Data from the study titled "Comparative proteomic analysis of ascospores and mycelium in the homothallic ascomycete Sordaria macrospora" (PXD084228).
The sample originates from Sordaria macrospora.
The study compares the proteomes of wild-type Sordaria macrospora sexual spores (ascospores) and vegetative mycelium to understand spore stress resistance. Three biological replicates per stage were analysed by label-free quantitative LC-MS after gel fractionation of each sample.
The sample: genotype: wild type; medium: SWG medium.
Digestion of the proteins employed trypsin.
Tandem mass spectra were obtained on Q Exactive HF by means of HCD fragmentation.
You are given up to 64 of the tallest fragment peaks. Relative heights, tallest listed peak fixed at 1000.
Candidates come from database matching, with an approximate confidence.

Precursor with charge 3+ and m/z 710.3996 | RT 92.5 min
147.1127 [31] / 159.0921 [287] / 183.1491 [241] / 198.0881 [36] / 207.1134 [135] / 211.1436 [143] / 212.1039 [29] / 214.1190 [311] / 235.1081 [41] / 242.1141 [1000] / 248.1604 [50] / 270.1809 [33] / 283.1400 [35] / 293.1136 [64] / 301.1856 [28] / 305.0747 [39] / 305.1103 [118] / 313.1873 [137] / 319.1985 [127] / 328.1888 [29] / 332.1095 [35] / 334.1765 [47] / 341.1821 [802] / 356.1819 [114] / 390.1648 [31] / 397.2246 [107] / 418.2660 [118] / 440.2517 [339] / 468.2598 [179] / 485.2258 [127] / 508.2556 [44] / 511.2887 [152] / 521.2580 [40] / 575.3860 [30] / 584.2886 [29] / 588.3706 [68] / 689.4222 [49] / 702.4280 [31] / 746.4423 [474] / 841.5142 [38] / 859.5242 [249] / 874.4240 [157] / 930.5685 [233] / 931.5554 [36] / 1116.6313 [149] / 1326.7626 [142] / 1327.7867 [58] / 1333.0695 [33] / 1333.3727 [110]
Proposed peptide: [+27.9949]-NVVVAYEPIWAIGTGLVATK
Match confidence: 90%
Monoisotopic mass: 2128.1568 Da | Explained intensity: 84% | Bond coverage: 15 of 19 | Taxon: Sordaria macrospora | Order taken from the database: N1-V2, Y6-E7, P8-I9, G15-L16
Ion assignments: 242.1141 -> b2, 341.1821 -> b3, 746.4423 -> y8, 440.2517 -> b4, 214.1190 -> a2, 159.0921 -> imm. W, 859.5242 -> y9, 183.1491 -> int. PI-CO, 930.5685 -> y10, 468.2598 -> int. PIWA, 511.2887 -> b5, 1116.6313 -> y11, 211.1436 -> int. PI, 1326.7626 -> y13, 313.1873 -> a3, 207.1134 -> int. AY-CO, 319.1985 -> y3, 418.2660 -> y4, 397.2246 -> int. PIW, 588.3706 -> y6, 293.1136 -> int. YE, 248.1604 -> y2, 689.4222 -> y7, 334.1765 -> int. VAY, 235.1081 -> int. AY, 841.5142 -> y9-H2O, 270.1809 -> int. VVA, 147.1127 -> y1, 390.1648 -> int. YEP, 301.1856 -> y3-H2O